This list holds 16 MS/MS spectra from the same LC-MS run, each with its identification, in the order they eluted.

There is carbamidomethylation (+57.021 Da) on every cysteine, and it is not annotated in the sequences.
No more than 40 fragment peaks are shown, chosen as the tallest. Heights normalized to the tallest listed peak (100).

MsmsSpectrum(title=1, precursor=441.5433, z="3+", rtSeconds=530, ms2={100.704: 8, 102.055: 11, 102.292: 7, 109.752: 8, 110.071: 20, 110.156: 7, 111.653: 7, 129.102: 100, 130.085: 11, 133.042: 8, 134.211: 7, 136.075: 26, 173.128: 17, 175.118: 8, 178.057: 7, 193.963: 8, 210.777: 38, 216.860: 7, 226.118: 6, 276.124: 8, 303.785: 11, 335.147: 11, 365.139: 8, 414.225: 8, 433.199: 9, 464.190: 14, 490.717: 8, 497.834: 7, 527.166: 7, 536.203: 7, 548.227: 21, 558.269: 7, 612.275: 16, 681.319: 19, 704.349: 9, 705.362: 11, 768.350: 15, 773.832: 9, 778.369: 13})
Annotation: 175.118: y1; 335.147: y2; 464.190: y3; 705.362: y5; 433.199: y6^2; 490.717: y7^2; 548.227: y8^2; 612.275: y9^2; 102.055: imm. E; 133.042: imm. C(cam)
Best hit: VKDDCLKECR
Reliability: 99%
Elemental formula: C52H91N17O19S2
Theoretical neutral mass: 1321.6119 Da
Bonds covered: 8 of 9
From protein: KappaPI-actitoxin-Avd3e-like (LOC116295041, A0A6P8HTQ4)

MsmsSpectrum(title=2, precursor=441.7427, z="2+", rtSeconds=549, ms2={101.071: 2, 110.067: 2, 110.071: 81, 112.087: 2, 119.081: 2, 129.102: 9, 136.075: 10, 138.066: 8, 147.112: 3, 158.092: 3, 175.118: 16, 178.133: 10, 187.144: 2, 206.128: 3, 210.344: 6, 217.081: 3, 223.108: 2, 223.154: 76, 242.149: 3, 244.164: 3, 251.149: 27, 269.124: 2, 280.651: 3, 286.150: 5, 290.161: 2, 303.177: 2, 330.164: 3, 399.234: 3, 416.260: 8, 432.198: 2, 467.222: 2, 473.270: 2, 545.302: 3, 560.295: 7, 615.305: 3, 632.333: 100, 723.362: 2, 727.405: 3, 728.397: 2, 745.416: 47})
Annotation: 175.118: y1; 303.177: y2; 416.260: y3; 545.302: y4; 632.333: y5; 745.416: y6; 251.149: b2; 467.222: b4; 158.092: y1-NH3; 286.150: y2-NH3; 399.234: y3-NH3; 615.305: y5-NH3; 727.405: y6-H2O; 728.397: y6-NH3; 223.154: a2; 217.081: internal SE; 242.149: internal LQ; 330.164: internal ISE; 101.071: imm. Q; 110.071: imm. H; 112.087: imm. R-NH3
Best hit: HISELQR
Reliability: 99%
Elemental formula: C37H63N13O12
Theoretical neutral mass: 881.4719 Da
Bonds covered: 6 of 6
From protein: Uncharacterized protein LOC116300680 isoform X1 (LOC116300680, A0A6P8IFD1)

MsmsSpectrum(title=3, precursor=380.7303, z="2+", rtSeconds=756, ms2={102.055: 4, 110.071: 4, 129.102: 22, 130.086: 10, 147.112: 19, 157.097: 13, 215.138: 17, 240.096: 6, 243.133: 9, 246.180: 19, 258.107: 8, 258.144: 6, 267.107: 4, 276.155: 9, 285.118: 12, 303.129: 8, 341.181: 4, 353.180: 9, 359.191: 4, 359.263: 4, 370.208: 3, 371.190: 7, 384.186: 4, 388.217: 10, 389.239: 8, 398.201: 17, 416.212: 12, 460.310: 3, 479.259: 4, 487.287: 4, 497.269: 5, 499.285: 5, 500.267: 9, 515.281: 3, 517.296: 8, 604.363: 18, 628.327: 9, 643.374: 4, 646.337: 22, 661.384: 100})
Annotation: 147.112: y1; 246.180: y2; 359.263: y3; 460.310: y4; 604.363: y6; 661.384: y7; 157.097: b2; 515.281: b6; 130.086: y1-NH3; 643.374: y7-H2O; 384.186: b5-H2O; 497.269: b6-H2O; 129.102: a2; 487.287: a6; 215.138: internal TI; 303.129: internal GGST; 359.191: internal GSTI
Best hit: VGGSTIVK
Reliability: 99%
Elemental formula: C33H61N9O11
Theoretical neutral mass: 759.4491 Da
Bonds covered: 6 of 7
From protein: Peptidyl-glycine alpha-amidating monooxygenase B-like isoform X1 (LOC116290559, A0A6P8HEP5)

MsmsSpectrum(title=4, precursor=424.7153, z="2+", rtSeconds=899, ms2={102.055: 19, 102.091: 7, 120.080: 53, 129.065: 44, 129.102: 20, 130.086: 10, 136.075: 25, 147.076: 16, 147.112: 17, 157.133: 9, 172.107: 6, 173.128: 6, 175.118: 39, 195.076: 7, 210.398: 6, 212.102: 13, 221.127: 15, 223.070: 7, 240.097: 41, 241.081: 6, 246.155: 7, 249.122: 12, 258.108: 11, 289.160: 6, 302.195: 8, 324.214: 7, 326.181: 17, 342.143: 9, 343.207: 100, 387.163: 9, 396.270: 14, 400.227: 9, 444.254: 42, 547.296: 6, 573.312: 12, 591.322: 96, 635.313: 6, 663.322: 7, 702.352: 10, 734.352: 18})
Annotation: 175.118: y1; 246.155: y2; 343.207: y3; 444.254: y4; 591.322: y5; 258.108: b2; 326.181: y3-NH3; 573.312: y5-H2O; 702.352: y6-NH3; 240.097: b2-H2O; 241.081: b2-NH3; 387.163: b3-H2O; 102.055: a1; 221.127: internal FT-CO; 249.122: internal FT; 120.080: imm. F
Best hit: EQFTPAR
Reliability: 98%
Elemental formula: C37H57N11O12
Theoretical neutral mass: 847.4188 Da
Bonds covered: 5 of 6
From protein: F-actin-capping protein subunit alpha (LOC116307558, A0A6P8JA57)

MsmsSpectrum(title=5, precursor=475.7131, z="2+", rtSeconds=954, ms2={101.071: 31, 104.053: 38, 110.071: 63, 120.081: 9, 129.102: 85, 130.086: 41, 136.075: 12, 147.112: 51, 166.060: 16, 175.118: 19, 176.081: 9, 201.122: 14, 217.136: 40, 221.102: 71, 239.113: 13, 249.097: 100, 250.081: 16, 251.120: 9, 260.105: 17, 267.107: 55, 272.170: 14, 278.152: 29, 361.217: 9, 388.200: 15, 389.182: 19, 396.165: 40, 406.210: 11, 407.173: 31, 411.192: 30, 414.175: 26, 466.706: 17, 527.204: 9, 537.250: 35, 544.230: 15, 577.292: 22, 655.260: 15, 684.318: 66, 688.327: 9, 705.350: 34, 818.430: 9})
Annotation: 147.112: y1; 278.152: y2; 406.210: y3; 537.250: y4; 684.318: y5; 411.192: y6^2; 267.107: b2; 414.175: b3; 129.102: y1-H2O; 130.086: y1-NH3; 388.200: y3-H2O; 389.182: y3-NH3; 249.097: b2-H2O; 396.165: b3-H2O; 527.204: b4-H2O; 655.260: b5-H2O; 239.113: a2; 466.706: prec-H2O^2; 260.105: internal MQ; 407.173: internal FMQ; 544.230: internal HFMQ; 101.071: imm. Q; 104.053: imm. M; 110.071: imm. H; 120.081: imm. F
Best hit: EHFMQMK
Reliability: 99%
Elemental formula: C41H63N11O11S2
Theoretical neutral mass: 949.4150 Da
Bonds covered: 6 of 6
From protein: Adenosylhomocysteinase (LOC116299112, A0A6P8I4X0)

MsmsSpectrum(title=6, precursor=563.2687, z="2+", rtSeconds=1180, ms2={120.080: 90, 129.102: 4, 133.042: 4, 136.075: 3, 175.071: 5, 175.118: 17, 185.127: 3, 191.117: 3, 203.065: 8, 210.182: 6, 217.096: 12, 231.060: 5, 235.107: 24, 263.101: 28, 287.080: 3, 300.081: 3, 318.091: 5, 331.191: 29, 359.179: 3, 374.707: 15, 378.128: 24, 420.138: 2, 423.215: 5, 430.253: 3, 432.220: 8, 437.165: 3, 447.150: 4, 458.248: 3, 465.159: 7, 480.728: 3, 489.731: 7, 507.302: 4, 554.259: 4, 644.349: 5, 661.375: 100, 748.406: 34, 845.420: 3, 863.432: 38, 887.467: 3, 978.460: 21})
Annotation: 175.118: y1; 507.302: y4; 661.375: y6; 331.191: y6^2; 748.406: y7; 374.707: y7^2; 863.432: y8; 432.220: y8^2; 978.460: y9; 489.731: y9^2; 263.101: b2; 378.128: b3; 465.159: b4; 644.349: y6-NH3; 845.420: y8-H2O; 423.215: y8-H2O^2; 480.728: y9-H2O^2; 447.150: b4-H2O; 235.107: a2; 437.165: a4; 554.259: prec-H2O^2; 175.071: internal DS-CO; 203.065: internal DS; 231.060: internal DD; 300.081: internal DDS-H2O; 318.091: internal DDS; 120.080: imm. F
Best hit: FDDSPGGFKR
Reliability: 99%
Elemental formula: C50H72N14O16
Theoretical neutral mass: 1124.5251 Da
Bonds covered: 6 of 9

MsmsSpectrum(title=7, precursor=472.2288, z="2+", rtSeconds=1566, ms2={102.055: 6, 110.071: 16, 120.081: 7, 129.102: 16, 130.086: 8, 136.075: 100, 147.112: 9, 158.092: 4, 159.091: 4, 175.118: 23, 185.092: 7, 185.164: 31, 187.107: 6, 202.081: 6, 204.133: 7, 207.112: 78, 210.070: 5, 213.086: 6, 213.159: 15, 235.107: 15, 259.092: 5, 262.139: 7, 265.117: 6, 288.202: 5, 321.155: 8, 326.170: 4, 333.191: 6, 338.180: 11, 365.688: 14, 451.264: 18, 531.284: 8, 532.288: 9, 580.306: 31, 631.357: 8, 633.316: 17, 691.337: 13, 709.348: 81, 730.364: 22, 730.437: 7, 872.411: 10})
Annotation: 175.118: y1; 338.180: y2; 451.264: y3; 580.306: y4; 709.348: y5; 872.411: y6; 235.107: b2; 158.092: y1-NH3; 321.155: y2-NH3; 691.337: y5-H2O; 207.112: a2; 259.092: internal EE; 102.055: imm. E; 136.075: imm. Y
Best hit: AYEELYR
Reliability: 99%
Elemental formula: C43H62N10O14
Theoretical neutral mass: 942.4447 Da
Bonds covered: 6 of 6
From protein: Uncharacterized methyltransferase-like C25B8.10 isoform X1 (LOC116290376, A0A6P8H9Y5)

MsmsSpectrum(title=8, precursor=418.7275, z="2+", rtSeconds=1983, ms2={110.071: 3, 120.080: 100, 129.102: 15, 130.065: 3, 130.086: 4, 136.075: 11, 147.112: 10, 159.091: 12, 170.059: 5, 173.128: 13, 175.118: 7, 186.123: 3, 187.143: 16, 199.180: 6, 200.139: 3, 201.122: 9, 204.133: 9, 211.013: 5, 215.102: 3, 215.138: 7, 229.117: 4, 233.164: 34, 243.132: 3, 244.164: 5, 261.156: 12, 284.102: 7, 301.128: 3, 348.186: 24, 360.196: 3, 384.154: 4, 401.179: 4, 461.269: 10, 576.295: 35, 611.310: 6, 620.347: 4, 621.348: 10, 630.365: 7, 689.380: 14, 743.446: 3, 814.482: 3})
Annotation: 147.112: y1; 204.133: y2; 348.186: y4; 461.269: y5; 689.380: y7; 261.156: b2; 576.295: b5; 129.102: y1-H2O; 130.086: y1-NH3; 186.123: y2-H2O; 233.164: a2; 173.128: internal IS-CO; 201.122: internal IS; 229.117: internal LD; 120.080: imm. F
Best hit: FLDISGGK
Reliability: 99%
Elemental formula: C38H61N9O12
Theoretical neutral mass: 835.4440 Da
Bonds covered: 7 of 7
From protein: Basic leucine zipper and W2 domain-containing protein 1-like (LOC116300037, A0A6P8IBI0)

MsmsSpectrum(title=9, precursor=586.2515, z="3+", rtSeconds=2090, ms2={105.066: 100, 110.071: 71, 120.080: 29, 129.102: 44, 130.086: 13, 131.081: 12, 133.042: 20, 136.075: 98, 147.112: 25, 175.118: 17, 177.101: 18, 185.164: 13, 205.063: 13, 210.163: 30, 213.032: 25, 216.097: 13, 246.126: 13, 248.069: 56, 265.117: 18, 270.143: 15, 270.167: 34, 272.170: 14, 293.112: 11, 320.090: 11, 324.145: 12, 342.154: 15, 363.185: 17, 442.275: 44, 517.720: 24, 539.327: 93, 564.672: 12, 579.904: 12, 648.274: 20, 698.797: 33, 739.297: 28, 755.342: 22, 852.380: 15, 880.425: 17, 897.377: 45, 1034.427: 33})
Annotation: 147.112: y1; 363.185: y3; 897.377: y8; 1034.427: y9; 517.720: y9^2; 648.274: y11^2; 698.797: y12^2; 755.342: y13^2; 248.069: b2; 129.102: y1-H2O; 130.086: y1-NH3; 739.297: b13-H2O^2; 342.154: internal FHG; 110.071: imm. H; 120.080: imm. F; 133.042: imm. C(cam)
Best hit: SCLTNFHGMNMTTDK
Reliability: 99%
Elemental formula: C71H113N21O25S3
Theoretical neutral mass: 1755.7379 Da
Bonds covered: 7 of 14
From protein: Small ribosomal subunit protein eS1 (LOC116287354, A0A6P8H362)

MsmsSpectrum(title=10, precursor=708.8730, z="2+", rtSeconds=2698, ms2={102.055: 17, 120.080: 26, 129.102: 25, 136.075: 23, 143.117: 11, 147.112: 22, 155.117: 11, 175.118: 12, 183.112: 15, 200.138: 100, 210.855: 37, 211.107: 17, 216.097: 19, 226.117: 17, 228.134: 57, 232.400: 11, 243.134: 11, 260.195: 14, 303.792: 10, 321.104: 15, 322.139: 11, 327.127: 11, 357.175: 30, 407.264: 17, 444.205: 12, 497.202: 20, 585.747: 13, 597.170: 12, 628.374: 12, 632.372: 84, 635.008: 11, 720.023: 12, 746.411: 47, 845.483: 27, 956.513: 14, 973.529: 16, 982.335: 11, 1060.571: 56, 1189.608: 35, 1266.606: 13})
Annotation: 147.112: y1; 260.195: y2; 407.264: y3; 632.372: y5; 746.411: y6; 845.483: y7; 973.529: y8; 1060.571: y9; 1189.608: y10; 228.134: b2; 357.175: b3; 444.205: b4; 129.102: y1-H2O; 956.513: y8-NH3; 211.107: b2-NH3; 200.138: a2; 216.097: internal SQ; 226.117: internal PQ; 243.134: internal LE; 102.055: imm. E; 120.080: imm. F
Best hit: NLESQVNPQFLK
Reliability: 99%
Elemental formula: C63H101N17O20
Theoretical neutral mass: 1415.7409 Da
Bonds covered: 9 of 11
From protein: Guanylate-binding protein 2-like (LOC116308679, A0A6P8JF70)

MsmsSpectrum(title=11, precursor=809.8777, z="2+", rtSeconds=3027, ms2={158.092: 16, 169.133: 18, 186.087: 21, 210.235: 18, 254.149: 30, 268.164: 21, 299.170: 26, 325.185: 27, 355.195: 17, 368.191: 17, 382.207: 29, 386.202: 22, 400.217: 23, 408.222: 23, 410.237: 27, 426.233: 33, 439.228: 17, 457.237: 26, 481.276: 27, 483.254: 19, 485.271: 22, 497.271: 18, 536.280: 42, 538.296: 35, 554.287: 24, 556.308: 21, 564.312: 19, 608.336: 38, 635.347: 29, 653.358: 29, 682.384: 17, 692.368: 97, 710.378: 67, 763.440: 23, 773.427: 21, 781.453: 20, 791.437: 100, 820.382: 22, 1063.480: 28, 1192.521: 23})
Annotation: 820.382: y7; 1063.480: y9; 1192.521: y10; 186.087: b2; 299.170: b3; 158.092: a2
Best hit: NALQEGWGIQMDEK
Reliability: 90%
Elemental formula: C69H107N19O24S
Theoretical neutral mass: 1617.7457 Da
Bonds covered: 5 of 13
From protein: monoamine oxidase (LOC116294613, A0A6P8HP11)

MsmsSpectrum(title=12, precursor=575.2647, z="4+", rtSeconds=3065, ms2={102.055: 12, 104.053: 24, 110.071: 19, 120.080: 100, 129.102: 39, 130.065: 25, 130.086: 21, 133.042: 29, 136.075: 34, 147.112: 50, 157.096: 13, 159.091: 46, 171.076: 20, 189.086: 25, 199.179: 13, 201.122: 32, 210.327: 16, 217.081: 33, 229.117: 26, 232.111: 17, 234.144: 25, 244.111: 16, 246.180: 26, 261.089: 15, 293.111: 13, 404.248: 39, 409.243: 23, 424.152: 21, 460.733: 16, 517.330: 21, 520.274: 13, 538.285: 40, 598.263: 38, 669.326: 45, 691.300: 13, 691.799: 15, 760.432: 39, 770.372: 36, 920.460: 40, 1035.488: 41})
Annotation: 147.112: y1; 246.180: y2; 409.243: y3; 538.285: y4; 669.326: y5; 770.372: y6; 217.081: b2; 598.263: b11^2; 691.300: b12^2; 129.102: y1-H2O; 130.086: y1-NH3; 520.274: y4-H2O; 189.086: a2; 261.089: internal ME; 293.111: internal EY; 424.152: internal MEY; 102.055: imm. E; 104.053: imm. M; 110.071: imm. H; 120.080: imm. F; 136.075: imm. Y; 159.091: imm. W; 691.799: b12^2+i
Best hit: TDGDDKPIHSEWFTMEYVK
Reliability: 99%
Elemental formula: C103H148N24O34S
Theoretical neutral mass: 2297.0310 Da
Bonds covered: 9 of 18
Likely interfering peptide: LDCGWLGISK [z=2] - 229.117: b2; 234.144: y2; 404.248: y4; 517.330: y5; 760.432: y7; 920.460: y8; 1035.488: y9

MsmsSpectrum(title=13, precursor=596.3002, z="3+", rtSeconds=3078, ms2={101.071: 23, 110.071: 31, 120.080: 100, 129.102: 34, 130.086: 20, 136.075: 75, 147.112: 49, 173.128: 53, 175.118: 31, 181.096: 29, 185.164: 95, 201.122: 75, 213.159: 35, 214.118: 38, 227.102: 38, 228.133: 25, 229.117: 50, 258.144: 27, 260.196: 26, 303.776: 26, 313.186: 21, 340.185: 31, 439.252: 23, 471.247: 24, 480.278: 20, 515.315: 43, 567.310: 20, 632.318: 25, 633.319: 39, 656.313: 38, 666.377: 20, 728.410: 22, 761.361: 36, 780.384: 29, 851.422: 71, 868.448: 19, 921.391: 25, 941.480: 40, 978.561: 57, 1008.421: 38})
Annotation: 147.112: y1; 632.318: y5; 761.361: y6; 921.391: y7; 1008.421: y8; 780.384: y13^2; 228.133: b2; 567.310: b5; 666.377: b6; 129.102: y1-H2O; 130.086: y1-NH3; 258.144: y2-NH3; 340.185: internal PEI; 439.252: internal PEIV; 101.071: imm. Q
Best hit: INPEIVISCEDEIQK
Reliability: 99%
Elemental formula: C76H127N19O28S
Theoretical neutral mass: 1785.8819 Da
Bonds covered: 8 of 14
From protein: Golgi apparatus protein 1-like isoform X1 (LOC116292546, A0A6P8HIS0)

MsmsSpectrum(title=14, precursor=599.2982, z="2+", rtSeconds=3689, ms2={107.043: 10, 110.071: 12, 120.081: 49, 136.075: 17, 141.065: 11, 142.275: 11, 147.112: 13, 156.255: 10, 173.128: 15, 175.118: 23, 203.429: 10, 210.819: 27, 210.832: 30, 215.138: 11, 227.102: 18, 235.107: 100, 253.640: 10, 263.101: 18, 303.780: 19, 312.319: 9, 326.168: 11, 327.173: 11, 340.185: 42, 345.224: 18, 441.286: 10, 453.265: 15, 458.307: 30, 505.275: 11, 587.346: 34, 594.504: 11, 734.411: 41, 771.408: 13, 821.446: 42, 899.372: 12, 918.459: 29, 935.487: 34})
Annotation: 175.118: y1; 345.224: y3; 458.307: y4; 587.346: y5; 734.411: y6; 821.446: y7; 935.487: y8; 263.101: b2; 441.286: y4-NH3; 918.459: y8-NH3; 235.107: a2; 120.081: imm. F
Best hit: DFNSFELGLR
Reliability: 99%
Elemental formula: C54H80N14O17
Theoretical neutral mass: 1196.5826 Da
Bonds covered: 7 of 9
From protein: A disintegrin and metalloproteinase with thrombospondin motifs adt-1-like isoform X1 (LOC116297102, A0A6P8I8Z5)

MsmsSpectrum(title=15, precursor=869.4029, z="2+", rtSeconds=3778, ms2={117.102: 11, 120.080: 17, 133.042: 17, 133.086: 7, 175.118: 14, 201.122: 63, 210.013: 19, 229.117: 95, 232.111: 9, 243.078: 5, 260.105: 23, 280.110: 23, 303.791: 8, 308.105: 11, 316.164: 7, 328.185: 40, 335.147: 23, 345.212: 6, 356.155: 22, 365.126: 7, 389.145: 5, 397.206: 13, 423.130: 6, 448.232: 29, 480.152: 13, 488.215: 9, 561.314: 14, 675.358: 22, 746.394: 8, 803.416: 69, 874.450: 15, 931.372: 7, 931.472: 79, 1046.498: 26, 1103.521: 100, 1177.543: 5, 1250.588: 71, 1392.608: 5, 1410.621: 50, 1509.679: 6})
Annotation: 175.118: y1; 335.147: y2; 448.232: y3; 561.314: y4; 675.358: y5; 746.394: y6; 803.416: y7; 874.450: y8; 931.472: y9; 1046.498: y10; 1103.521: y11; 1250.588: y12; 1410.621: y13; 1509.679: y14; 229.117: b2; 328.185: b3; 488.215: b4; 1392.608: y13-H2O; 201.122: a2; 232.111: internal VC-CO; 260.105: internal VC; 280.110: internal CF-CO; 308.105: internal CF; 365.126: internal CFG; 480.152: internal CFGD; 120.080: imm. F; 133.042: imm. C(cam)
Best hit: DIVCFGDGAGANILCR
Reliability: 99%
Elemental formula: C72H116N22O24S2
Theoretical neutral mass: 1736.7974 Da
Bonds covered: 14 of 15
From protein: Uncharacterized protein ZK1073.1-like (LOC116302426, A0A6P8IKT5)

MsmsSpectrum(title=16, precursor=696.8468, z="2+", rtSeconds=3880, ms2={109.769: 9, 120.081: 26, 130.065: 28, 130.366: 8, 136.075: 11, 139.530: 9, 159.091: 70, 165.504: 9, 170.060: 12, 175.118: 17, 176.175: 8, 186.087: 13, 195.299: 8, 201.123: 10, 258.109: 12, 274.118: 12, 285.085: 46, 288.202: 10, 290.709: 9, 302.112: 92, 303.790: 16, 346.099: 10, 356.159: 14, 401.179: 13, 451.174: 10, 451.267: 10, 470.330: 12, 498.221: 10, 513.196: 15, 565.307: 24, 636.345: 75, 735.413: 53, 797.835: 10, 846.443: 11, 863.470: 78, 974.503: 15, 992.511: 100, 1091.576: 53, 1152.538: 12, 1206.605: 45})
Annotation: 175.118: y1; 288.202: y2; 451.267: y3; 565.307: y4; 636.345: y5; 735.413: y6; 863.470: y7; 992.511: y8; 1091.576: y9; 1206.605: y10; 302.112: b2; 401.179: b3; 846.443: y7-NH3; 974.503: y8-H2O; 274.118: a2; 186.087: internal AN; 258.109: internal EQ; 136.075: imm. Y; 159.091: imm. W
Best hit: WDVEQVANYIR
Reliability: 99%
Elemental formula: C63H93N17O19
Theoretical neutral mass: 1391.6834 Da
Bonds covered: 10 of 10
From protein: Polyhomeotic-like protein 2 (LOC116299855, A0A6P8IEM9)

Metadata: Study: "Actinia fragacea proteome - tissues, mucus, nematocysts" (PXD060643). Species sampled: Actinia fragacea. The protease here was trypsin. Data were collected with HCD fragmentation on Q Exactive HF.